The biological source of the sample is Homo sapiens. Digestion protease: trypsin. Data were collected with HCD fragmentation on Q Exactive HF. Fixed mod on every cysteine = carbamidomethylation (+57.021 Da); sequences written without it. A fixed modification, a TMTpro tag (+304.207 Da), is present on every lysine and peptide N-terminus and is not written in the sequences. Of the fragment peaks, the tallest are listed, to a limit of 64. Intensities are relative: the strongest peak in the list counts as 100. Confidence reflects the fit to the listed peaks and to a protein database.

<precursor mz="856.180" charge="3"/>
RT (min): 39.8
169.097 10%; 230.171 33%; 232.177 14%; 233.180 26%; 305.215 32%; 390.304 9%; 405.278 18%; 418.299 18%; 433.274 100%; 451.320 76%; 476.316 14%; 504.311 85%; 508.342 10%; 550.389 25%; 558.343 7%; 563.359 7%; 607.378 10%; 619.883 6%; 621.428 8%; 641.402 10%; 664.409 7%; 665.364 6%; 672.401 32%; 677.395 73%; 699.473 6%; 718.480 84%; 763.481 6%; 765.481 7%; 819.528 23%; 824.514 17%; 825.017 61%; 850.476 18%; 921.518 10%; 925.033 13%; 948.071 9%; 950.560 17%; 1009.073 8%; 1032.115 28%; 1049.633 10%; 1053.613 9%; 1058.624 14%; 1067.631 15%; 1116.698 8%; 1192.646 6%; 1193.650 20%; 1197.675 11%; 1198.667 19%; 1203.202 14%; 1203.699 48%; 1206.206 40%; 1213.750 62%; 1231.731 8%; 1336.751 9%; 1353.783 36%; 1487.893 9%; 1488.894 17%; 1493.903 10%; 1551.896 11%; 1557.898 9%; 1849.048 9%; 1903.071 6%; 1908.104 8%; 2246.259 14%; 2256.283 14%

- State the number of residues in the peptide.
  The peptide has 19 residues.

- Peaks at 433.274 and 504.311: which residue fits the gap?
  Peak-to-peak difference 71.037; matches alanine (A), residue mass 71.037.

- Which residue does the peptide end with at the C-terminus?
  Lysine (K)

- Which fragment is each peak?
  451.32 [y1 +K], 550.39 [y2 +V], 621.43 [y3 +A], 718.48 [y4 +P], 819.53 [y5 +T], 1116.70 [y8 +PSI], 1213.75 [y9 +P], 607.38 [y9(2+)], 948.07 [y15(2+)], 1032.12 [y17(2+) +PA], 1067.63 [y18(2+) +A], 433.27 [b1 +Q], 504.31 [b2 +A], 672.40 [b4 +PA], 619.88 [b9(2+)], 1353.78 [b10 +D], 677.40 [b10(2+)], 1849.05 [b15], 925.03 [b15(2+)], 1009.07 [b17(2+) +PA], 1336.75 [b10-NH3], 405.28 [a1], 476.32 [a2], 169.10 [AP internal], 305.22 [intact tag]

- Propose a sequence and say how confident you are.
  QAPAPTVIRDPPSITPAVK
Reliability: 98%
Not ruled out: none close